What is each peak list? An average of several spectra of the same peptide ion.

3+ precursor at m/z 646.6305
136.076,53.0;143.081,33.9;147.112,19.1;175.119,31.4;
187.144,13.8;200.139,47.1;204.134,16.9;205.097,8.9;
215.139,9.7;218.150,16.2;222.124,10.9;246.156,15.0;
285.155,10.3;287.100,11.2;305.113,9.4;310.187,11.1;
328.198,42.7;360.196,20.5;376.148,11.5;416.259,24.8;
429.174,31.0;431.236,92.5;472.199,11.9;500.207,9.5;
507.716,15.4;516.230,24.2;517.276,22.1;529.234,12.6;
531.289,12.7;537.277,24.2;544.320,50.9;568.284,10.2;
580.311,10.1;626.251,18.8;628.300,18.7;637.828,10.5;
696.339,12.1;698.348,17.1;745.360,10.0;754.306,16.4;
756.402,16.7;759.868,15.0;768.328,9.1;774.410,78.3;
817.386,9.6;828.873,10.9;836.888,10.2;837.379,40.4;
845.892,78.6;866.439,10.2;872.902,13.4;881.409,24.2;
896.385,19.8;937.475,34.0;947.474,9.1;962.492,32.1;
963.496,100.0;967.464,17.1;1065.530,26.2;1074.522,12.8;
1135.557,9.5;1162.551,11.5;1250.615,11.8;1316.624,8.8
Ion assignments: y1 = 175.119, y2 = 246.156, y3 = 360.196, y4 = 431.236, y5 = 544.320, y7 = 774.410, y8 = 937.475, y9 = 1065.530, y11 = 1250.615, b2 = 143.081, b5 = 429.174, b6 = 500.207, y7-H2O = 756.402, y10-NH3 = 1162.551, internal-GDN = 287.100, imm. Y = 136.076
Plausible peptides:
- AAGDNAM[+57.0215]ANQYETLANAR (prob. 98%)
Modified residues: carbamidomethylation on M7 | Explained intensity: 36% | Bonds covered: 12 of 17 | Protein match: Periplasmic trehalase (treA, P13482) | Order not shown by the fragments: G3-N5, A8-N9, E12-T13

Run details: organism=Escherichia coli. Fragment ions were generated by HCD.